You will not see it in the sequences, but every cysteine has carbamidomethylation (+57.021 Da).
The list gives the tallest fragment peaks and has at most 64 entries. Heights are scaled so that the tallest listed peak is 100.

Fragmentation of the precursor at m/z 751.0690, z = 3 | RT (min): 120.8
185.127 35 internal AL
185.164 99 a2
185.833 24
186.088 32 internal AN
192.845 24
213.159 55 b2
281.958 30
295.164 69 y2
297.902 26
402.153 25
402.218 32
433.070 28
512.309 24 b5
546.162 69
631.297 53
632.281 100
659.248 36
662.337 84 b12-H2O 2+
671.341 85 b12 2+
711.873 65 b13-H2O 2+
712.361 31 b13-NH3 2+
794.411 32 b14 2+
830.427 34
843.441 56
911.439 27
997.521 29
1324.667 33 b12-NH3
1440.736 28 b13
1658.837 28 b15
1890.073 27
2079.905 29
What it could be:
- IVEAVKELDQDTVFALANYI (prob. 0.90)
PTMs: none; Observed mass: 2250.185 Da; Peptide ends: one end was not made by the enzyme

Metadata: Sample details: strain: C57BL/6J; material: feces; treatment: 20% casein protein diet. Proteins were digested with trypsin. MS instrument: Q Exactive HF | fragmentation: HCD.